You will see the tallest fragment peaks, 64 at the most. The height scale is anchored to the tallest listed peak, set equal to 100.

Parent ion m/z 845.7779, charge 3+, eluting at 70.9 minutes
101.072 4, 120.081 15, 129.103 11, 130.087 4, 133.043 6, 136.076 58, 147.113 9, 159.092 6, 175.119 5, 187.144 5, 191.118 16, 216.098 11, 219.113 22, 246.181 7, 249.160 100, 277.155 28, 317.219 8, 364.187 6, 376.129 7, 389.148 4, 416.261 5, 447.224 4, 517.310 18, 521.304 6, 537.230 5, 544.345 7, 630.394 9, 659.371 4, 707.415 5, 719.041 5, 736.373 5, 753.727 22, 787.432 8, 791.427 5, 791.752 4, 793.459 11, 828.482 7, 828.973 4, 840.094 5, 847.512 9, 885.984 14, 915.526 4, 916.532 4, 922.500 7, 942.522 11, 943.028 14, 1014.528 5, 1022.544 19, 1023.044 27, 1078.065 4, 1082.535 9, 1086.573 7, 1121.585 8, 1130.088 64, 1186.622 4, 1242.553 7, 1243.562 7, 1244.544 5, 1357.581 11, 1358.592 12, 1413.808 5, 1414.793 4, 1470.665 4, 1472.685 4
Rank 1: YISQC[Carbamidomethyl]IDEIKQELKQDNIAVK
P(correct): 99%
Also possible: none
Formula: C110H183N29O37S | Calculated monoisotopic mass: 2534.3050 Da | Bonds covered: 14 of 20 | Measured neutral mass: 2534.312 Da
Interpreted peaks: a2 249.160 | y19^2+ 1130.088 | imm(Y) 136.076 | b2 277.155 | y17^2+ isotope 1023.044 | y19^3+ 753.727 | y17^2+ 1022.544 | y16^2+ isotope 943.028 | y15^2+ 885.984 | y1-H2O 129.103 | y16^2+ 942.522 | internal-SQ 216.098 | y1 147.113 | y3 317.219 | y7 787.432 | y5 544.345 | internal-SQC[Carbamidomethyl] 376.129 | y18^2+ 1086.573 | y2 246.181 | b3 364.187 | imm(C(cam)) 133.043 | y12 1413.808 | y20^3+ 791.427 | precursor-NH3^3+ 840.094 | imm(Q) 101.072 | y1-NH3 130.087 | internal-C[Carbamidomethyl]ID 389.148 | y6 659.371 | y18-NH3^2+ 1078.065 | y8 915.526 | y20^2+ 1186.622

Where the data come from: The material is from Homo sapiens. Sample details: extract: whole proteome; method: triplex SILAC (light/medium/heavy), basic reversed-phase fractionation, Q Exactive; silac mix: light DMSO, medium lenalidomide 1 uM, heavy lenalidomide 10 uM; fraction: 10. Proteolysis: trypsin. Fragmentation mode: HCD.